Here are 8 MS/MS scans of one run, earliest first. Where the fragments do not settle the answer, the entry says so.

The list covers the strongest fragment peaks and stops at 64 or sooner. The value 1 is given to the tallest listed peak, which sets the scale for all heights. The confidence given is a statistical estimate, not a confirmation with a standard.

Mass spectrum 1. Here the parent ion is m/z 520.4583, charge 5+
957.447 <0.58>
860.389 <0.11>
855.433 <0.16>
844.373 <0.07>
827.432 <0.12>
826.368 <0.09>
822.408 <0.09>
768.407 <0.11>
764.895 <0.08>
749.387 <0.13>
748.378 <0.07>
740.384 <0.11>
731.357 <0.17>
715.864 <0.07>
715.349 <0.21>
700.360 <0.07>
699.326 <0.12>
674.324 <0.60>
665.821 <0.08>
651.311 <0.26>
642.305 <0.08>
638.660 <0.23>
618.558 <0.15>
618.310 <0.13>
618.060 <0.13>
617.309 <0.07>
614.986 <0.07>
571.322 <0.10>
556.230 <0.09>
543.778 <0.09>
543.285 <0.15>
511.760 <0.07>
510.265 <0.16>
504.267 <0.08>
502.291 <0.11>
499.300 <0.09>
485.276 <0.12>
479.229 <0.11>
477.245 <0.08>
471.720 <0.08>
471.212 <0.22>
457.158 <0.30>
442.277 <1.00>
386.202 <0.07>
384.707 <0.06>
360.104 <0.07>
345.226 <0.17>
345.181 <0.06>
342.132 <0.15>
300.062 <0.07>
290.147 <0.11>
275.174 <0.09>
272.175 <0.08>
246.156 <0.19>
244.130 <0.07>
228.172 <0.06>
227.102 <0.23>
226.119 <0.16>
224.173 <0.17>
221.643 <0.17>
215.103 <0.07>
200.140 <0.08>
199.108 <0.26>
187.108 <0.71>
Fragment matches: 246.16 = y2, 345.23 = y3, 442.28 = y4, 221.64 = y4++, 571.32 = y5, 731.36 = y6, 860.39 = y7, 957.45 = y8, 479.23 = y8++, 651.31 = y11++, 715.35 = y12++, 477.25 = y12+++, 764.90 = y13++, 510.27 = y13+++, 822.41 = y14++, 614.99 = y16+++, 638.66 = y17+++, 748.38 = y20+++, 226.12 = b3, 826.37 = b9, 642.31 = y11-H2O++, 187.11 = int(DV-CO), 199.11 = int(PE-CO), 200.14 = int(AK), 215.10 = int(DV), 227.10 = int(PE), 228.17 = int(VK), 244.13 = int(KD), 342.13 = int(PED), 360.10 = int(EDD), 386.20 = int(AAKD), 457.16 = int(PEDD), 556.23 = int(PEDDV)
Peptide: AGPEDDVAAKDVKTDKPEC[Carbamidomethyl]EPVAR isolated at M+1
Conf.: confident, 99%
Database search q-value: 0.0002

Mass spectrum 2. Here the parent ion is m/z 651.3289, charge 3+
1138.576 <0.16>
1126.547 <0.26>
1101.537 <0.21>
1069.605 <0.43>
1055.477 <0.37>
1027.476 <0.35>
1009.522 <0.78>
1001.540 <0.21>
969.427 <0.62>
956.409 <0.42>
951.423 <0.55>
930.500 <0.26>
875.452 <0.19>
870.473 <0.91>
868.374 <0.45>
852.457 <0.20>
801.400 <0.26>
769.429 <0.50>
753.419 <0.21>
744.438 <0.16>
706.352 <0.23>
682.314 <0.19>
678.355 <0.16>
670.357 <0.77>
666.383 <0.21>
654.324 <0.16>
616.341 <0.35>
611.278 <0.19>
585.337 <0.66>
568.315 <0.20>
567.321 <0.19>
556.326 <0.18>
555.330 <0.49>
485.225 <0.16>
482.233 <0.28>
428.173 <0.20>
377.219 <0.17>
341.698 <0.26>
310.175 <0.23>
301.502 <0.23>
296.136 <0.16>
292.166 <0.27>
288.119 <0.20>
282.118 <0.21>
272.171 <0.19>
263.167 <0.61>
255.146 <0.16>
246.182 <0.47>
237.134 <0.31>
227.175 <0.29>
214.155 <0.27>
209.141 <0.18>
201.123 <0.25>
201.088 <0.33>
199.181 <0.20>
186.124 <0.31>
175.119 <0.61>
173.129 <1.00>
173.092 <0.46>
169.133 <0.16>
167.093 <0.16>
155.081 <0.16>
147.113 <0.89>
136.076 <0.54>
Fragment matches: 147.11 = y1, 555.33 = y5, 670.36 = y6, 769.43 = y7, 870.47 = y8, 201.09 = b2, 682.31 = b6, 868.37 = b8, 969.43 = b9, 485.23 = b9++, 852.46 = y8-H2O, 951.42 = b9-H2O, 173.09 = a2, 654.32 = a6, 288.12 = int(TAD), 296.14 = int(GHT)
Peptide: AEVSH[Carbamidomethyl]TADTITVDGHTIK
Conf.: unlikely, 25%

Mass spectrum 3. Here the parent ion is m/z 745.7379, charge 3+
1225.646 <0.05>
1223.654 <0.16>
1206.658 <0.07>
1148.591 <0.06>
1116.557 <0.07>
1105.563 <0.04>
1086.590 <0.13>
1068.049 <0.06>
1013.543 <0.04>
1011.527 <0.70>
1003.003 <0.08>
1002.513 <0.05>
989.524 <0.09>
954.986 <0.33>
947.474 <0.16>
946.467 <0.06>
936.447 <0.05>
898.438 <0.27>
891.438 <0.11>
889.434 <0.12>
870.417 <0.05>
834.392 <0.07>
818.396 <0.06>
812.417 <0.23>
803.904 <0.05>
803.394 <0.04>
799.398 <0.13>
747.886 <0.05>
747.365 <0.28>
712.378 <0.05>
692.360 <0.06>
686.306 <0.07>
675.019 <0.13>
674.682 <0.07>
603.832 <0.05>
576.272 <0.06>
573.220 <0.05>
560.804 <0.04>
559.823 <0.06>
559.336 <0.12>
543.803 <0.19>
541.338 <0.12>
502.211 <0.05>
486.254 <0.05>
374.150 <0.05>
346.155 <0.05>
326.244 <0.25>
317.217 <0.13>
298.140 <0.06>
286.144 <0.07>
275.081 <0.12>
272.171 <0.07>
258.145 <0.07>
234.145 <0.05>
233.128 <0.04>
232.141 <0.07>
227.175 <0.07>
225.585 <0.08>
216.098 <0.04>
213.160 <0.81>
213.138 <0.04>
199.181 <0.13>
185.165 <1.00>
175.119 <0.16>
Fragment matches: 234.15 = y2, 541.34 = y5, 989.52 = y8, 1086.59 = y9, 543.80 = y9++, 1223.65 = y10, 747.89 = y12++, 812.42 = y13++, 898.44 = y15++, 954.99 = y16++, 674.68 = y17+++, 1068.05 = y18++, 712.38 = y18+++, 213.16 = b2, 326.24 = b3, 1011.53 = b9, 1148.59 = b10, 803.39 = y13-H2O++, 803.90 = y13-NH3++, 889.43 = y15-H2O++, 946.47 = y16-NH3++, 1002.51 = y17-H2O++, 1003.00 = y17-NH3++, 185.17 = a2, 199.18 = int(IL-CO), 227.18 = int(IL), 675.02 = y17+++ 13C
Peptide: VILIGDERDHPYERPPLSK isolated at M+1
Conf.: confident, 99%
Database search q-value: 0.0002

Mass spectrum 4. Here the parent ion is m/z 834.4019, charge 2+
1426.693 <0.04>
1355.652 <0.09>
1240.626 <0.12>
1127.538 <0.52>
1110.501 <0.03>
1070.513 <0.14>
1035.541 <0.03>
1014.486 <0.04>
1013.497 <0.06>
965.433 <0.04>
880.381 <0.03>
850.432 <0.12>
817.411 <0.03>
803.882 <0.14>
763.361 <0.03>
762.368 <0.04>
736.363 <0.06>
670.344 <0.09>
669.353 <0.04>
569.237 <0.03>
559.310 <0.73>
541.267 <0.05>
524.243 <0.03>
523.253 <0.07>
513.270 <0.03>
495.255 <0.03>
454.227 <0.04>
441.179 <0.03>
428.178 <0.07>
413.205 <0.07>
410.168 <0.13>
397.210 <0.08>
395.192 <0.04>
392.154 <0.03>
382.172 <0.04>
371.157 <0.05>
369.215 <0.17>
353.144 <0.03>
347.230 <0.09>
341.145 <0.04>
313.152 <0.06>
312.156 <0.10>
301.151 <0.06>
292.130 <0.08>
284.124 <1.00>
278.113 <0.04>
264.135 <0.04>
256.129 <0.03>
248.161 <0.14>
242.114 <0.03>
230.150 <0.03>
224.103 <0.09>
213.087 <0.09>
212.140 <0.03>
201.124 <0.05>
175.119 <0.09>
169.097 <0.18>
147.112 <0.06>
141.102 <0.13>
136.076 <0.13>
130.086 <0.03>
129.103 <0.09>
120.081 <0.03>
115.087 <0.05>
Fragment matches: 147.11 = y1, 248.16 = y2, 347.23 = y3, 559.31 = y5, 850.43 = y7, 1013.50 = y8, 1070.51 = y9, 1127.54 = y10, 1240.63 = y11, 1355.65 = y12, 1426.69 = y13, 762.37 = y14++, 242.11 = b3, 313.15 = b4, 428.18 = b5, 541.27 = b6, 129.10 = y1-H2O, 130.09 = y1-NH3, 230.15 = y2-H2O, 669.35 = y6-H2O, 670.34 = y6-NH3, 224.10 = b3-H2O, 410.17 = b5-H2O, 523.25 = b6-H2O, 513.27 = a6, 141.10 = int(PA-CO), 169.10 = int(PA), 201.12 = int(VT), 213.09 = int(PD), 256.13 = int(SPA), 264.14 = int(YQ-CO), 278.11 = int(GGY), 284.12 = int(PAD), 292.13 = int(YQ), 312.16 = int(PDV), 341.15 = int(QPD), 371.16 = int(SPAD), 397.21 = int(PADI), 413.21 = int(PDVT), 441.18 = int(GGYY), 454.23 = int(PADIG), 136.08 = Imm-Y
Peptide: GSPADIGGYYQPDVTK
Conf.: confident, 99%
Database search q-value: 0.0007

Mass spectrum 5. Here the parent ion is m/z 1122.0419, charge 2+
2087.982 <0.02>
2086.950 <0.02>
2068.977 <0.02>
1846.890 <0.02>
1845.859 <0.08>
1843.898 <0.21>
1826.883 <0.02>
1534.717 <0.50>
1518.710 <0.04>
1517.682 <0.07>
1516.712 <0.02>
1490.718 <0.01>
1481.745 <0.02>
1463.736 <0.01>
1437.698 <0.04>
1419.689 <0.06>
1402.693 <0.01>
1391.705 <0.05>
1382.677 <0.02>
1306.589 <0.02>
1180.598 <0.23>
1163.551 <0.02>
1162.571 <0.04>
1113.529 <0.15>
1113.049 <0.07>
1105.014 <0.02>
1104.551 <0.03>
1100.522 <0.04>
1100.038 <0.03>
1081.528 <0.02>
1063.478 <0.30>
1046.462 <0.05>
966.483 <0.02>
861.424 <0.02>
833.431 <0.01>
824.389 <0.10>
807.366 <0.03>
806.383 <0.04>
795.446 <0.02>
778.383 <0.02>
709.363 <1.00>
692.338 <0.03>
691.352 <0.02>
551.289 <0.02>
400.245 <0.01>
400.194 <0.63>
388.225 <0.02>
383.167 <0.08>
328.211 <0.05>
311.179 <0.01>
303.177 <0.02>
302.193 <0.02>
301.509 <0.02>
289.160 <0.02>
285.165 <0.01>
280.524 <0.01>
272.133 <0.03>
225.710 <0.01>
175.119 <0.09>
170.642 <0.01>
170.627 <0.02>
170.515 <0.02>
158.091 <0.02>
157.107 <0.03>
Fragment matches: 175.12 = y1, 289.16 = y2, 388.23 = y3, 551.29 = y4, 709.36 = y6, 824.39 = y7, 1081.53 = y10, 1180.60 = y11, 1382.68 = y13, 1481.75 = y14, 1843.90 = y18, 2086.95 = y21, 285.17 = b3, 400.19 = b4, 861.42 = b9, 1063.48 = b11, 1162.57 = b12, 1306.59 = b14, 1419.69 = b15, 1534.72 = b16, 2068.98 = b21, 157.11 = y1-H2O, 158.09 = y1-NH3, 272.13 = y2-NH3, 691.35 = y6-H2O, 692.34 = y6-NH3, 806.38 = y7-H2O, 807.37 = y7-NH3, 1163.55 = y11-NH3, 1463.74 = y14-H2O, 1826.88 = y18-NH3, 383.17 = b4-NH3, 1046.46 = b11-NH3, 1516.71 = b16-H2O, 1517.68 = b16-NH3, 833.43 = a9, 1113.05 = p-H2O++, 1113.53 = p-NH3++
Peptide: RGADGGFTVSDVGSLN[Deamidated]GTYVNR
Conf.: confident, 99%
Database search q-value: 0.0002

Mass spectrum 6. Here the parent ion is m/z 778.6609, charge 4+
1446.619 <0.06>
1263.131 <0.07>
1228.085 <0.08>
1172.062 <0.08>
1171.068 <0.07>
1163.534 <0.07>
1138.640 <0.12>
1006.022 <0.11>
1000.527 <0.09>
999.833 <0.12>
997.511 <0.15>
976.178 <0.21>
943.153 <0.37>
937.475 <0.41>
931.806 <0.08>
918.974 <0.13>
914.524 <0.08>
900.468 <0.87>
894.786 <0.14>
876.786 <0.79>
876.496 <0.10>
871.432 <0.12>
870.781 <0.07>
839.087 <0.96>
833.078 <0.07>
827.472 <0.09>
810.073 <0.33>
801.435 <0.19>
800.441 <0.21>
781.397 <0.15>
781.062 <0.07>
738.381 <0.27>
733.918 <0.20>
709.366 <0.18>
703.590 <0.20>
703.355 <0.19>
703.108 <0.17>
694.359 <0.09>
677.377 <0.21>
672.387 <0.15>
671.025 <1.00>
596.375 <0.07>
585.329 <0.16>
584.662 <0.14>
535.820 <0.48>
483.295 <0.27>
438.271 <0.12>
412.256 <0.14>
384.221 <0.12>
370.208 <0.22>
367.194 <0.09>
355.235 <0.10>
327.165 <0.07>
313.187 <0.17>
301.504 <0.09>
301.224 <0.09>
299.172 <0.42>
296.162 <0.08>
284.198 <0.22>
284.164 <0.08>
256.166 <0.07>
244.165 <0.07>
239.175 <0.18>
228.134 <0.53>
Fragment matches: 801.44 = y7, 914.52 = y8, 535.82 = y9++, 677.38 = y12++, 733.92 = y13++, 876.50 = y15++, 584.66 = y15+++, 1006.02 = y18++, 671.03 = y18+++, 709.37 = y19+++, 738.38 = y20+++, 1171.07 = y21++, 781.06 = y21+++, 810.07 = y22+++, 839.09 = y23+++, 876.79 = y24+++, 900.47 = y25+++, 943.15 = y26+++, 976.18 = y27+++, 999.83 = y28+++, 284.20 = b3, 412.26 = b4, 483.30 = b5, 596.38 = b6, 997.51 = y18-NH3++, 918.97 = b18-H2O++, 228.13 = int(VQ), 299.17 = int(AVQ), 313.19 = int(QAL), 370.21 = int(AVQA), 781.40 = y21+++ 13C
Peptide: LAVQALSSQSN[Deamidated]GSDREIPADRLEVAVLDR isolated at M+1
Conf.: probable, 85%
Close rivals: LAVQALSSQ[Deamidated]SNGSDREIPADRLEVAVLDR isolated at M+1, unlikely, 5%

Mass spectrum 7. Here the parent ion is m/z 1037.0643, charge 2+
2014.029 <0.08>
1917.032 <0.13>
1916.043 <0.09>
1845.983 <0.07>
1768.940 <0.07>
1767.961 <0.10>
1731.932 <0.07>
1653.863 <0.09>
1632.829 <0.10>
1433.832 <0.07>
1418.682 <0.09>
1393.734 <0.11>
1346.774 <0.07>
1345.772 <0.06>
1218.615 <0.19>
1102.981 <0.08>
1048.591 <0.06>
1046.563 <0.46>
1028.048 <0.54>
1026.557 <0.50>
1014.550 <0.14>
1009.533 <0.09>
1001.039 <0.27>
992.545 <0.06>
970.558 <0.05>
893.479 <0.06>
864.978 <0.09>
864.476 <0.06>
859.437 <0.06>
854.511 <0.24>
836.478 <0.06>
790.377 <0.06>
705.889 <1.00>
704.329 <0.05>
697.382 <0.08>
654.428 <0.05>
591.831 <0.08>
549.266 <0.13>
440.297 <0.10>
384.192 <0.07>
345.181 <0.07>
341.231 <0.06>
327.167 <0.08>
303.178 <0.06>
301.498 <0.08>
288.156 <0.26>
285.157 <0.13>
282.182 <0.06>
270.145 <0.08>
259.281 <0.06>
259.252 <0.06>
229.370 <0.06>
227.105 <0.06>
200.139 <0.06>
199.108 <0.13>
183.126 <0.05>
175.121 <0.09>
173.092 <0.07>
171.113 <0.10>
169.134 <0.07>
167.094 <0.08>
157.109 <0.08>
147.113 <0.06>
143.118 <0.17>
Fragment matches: 288.16 = y3, 345.18 = y4, 549.27 = y6, 1046.56 = y10, 1218.62 = y12, 1418.68 = y14, 1632.83 = y16, 1916.04 = y19, 341.23 = b3, 440.30 = b4, 654.43 = b6, 854.51 = b8, 1026.56 = b10, 591.83 = b11++, 705.89 = b13++, 864.48 = b16++, 173.09 = y2-H2O, 270.15 = y3-H2O, 327.17 = y4-H2O, 384.19 = y5-H2O, 1009.53 = b10-NH3, 1393.73 = b13-NH3, 697.38 = b13-NH3++, 1767.96 = b17-NH3, 1028.05 = p-NH3++, 171.11 = int(PT-CO), 199.11 = int(PT), 864.98 = b16++ 13C, 1917.03 = y19 13C
Peptide: RAIVTLAEGDRIDIFGGPTA isolated at M+1
Conf.: confident, 99%
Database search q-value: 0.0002

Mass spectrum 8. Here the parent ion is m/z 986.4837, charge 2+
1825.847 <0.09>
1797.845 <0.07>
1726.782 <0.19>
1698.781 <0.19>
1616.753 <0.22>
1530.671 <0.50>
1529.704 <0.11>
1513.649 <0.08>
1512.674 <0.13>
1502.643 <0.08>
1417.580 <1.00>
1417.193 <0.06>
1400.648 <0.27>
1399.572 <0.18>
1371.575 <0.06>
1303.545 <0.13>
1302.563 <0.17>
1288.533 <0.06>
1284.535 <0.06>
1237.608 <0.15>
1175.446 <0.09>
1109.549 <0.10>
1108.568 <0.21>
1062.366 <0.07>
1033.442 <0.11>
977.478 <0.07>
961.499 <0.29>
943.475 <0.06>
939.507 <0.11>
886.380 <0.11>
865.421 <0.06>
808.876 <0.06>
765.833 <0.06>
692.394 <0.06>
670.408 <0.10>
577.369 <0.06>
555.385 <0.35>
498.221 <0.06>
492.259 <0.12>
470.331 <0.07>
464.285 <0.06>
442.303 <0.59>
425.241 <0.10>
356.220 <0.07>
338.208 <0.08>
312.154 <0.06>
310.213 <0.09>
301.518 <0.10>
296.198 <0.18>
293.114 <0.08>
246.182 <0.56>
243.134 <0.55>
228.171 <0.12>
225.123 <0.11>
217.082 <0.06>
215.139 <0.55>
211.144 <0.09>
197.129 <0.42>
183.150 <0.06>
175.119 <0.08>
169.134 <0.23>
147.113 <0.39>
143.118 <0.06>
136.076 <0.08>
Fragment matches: 147.11 = y1, 246.18 = y2, 442.30 = y4, 555.39 = y5, 670.41 = y6, 939.51 = y9, 1237.61 = y11, 1400.65 = y12, 1529.70 = y13, 1616.75 = y14, 808.88 = y14++, 865.42 = y15++, 243.13 = b2, 356.22 = b3, 886.38 = b7, 1033.44 = b8, 1302.56 = b11, 1417.58 = b12, 1530.67 = b13, 1726.78 = b15, 1825.85 = b16, 228.17 = y2-H2O, 225.12 = b2-H2O, 338.21 = b3-H2O, 425.24 = b4-H2O, 1284.54 = b11-H2O, 1399.57 = b12-H2O, 1512.67 = b13-H2O, 215.14 = a2, 1698.78 = a15, 977.48 = p-H2O++, 169.13 = int(PV-CO), 183.15 = int(LP-CO), 197.13 = int(PV), 211.14 = int(LP), 217.08 = int(SE), 293.11 = int(EY), 296.20 = int(PVV), 310.21 = int(LPV), 498.22 = int(PGDDL), 136.08 = Imm-Y
Peptide: ELLSEYEFPGDDLPVVK + a sodium ion in place of a proton (+21.982 Da) (site open)
Conf.: probable, 90%

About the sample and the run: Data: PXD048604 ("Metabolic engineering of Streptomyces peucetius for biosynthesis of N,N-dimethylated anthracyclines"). Sample origin: Streptomyces peucetius subsp. caesius. enzyme=trypsin. Tandem mass spectra were obtained on Q Exactive HF by means of HCD fragmentation.